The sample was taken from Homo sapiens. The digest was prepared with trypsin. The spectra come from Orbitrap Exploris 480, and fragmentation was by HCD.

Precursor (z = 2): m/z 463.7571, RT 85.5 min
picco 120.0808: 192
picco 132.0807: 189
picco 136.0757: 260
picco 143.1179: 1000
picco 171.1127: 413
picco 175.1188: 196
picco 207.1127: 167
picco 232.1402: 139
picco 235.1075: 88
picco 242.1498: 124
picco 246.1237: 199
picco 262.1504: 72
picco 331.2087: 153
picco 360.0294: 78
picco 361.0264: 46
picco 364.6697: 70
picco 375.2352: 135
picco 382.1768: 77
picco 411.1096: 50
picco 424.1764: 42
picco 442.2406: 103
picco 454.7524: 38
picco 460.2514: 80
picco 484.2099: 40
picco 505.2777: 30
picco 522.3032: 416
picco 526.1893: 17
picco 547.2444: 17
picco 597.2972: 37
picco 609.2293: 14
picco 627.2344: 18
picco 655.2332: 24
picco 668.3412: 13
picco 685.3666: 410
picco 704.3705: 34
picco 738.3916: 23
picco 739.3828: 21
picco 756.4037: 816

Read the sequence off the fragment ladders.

With a charge of 2+, the precursor at m/z 463.7571 amounts to 925.500 Da as a neutral molecule.

y series (read from the C-terminus; start 19.018, water plus a proton):
y1 175.1188: +156.1010 = R
y2 262.1504: +87.0316 = S
y3 375.2352: +113.0848 = L/I
y4 522.3032: +147.0680 = F
y5 685.3666: +163.0634 = Y
y6 756.4037: +71.0371 = A
Last y -> MH+ (whole peptide): 170.10 = perhaps A + V, or G + L/I (order unknown)

b ladder as read from the N-terminus, with a proton (1.007) as the base:
b2 171.1127: +170.1054 = perhaps A + V, or G + L/I (order unknown)
b3 242.1498: +71.0371 = A

What the steps support is [170.1054]AYFLSR; they leave the rest open. L stands for leucine or isoleucine, which have the same mass.

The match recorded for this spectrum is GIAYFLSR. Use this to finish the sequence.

The gap of 170.1054 is GI, calculated 170.106.
The whole peptide comes to 925.502 Da, against 925.500 measured.

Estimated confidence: 99%
Matched peaks: 175.12 y1 | 262.15 y2 | 375.24 y3 | 522.30 y4 | 685.37 y5 | 756.40 y6 | 171.11 b2 | 242.15 b3 | 505.28 y4-NH3 | 668.34 y5-NH3 | 738.39 y6-H2O | 739.38 y6-NH3 | 143.12 a2 | 454.75 prec-H2O++ | 207.11 int AY-CO | 235.11 int AY | 382.18 int AYF | 120.08 imm(F) | 136.08 imm(Y)